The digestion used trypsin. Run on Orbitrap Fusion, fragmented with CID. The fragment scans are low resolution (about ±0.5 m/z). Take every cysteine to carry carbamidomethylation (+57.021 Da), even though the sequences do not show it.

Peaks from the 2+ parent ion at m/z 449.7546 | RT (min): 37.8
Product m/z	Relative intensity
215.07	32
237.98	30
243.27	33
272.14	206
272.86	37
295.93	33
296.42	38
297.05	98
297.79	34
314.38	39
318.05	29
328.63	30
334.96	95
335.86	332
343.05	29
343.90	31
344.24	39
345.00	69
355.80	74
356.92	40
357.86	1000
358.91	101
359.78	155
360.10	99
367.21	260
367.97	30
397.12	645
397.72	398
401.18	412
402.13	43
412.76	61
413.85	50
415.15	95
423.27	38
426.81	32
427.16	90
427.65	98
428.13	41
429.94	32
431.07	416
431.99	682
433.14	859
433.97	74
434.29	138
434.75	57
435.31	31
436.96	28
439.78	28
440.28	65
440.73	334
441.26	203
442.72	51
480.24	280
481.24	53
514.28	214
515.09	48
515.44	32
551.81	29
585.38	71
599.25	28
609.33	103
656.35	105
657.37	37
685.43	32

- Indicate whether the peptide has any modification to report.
  Negative.

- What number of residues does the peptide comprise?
  Its length is 8 residues.

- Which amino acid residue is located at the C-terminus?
  Arginine, written R.

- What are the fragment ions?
  * 272.14 = y2 +PR
* 401.18 = y3 +E
* 514.28 = y4 +L
* 585.38 = y5 +A
* 656.35 = y6 +A
* 367.21 = b4-H2O
* 480.24 = b5-H2O
* 609.33 = b6-H2O
* 215.07 = a2
* 440.73 = parent-H2O 2+
* 402.13 = y3 isotope
* 481.24 = b5-H2O isotope
* 515.09 = y4 isotope
* 657.37 = y6 isotope

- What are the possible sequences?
  EIAALEPR - firm, 98%

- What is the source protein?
  Putative MO25-like protein At5g47540 (At5g47540, Q9FGK3), residues 333 to 340 (other genes whose proteins hold it: 3).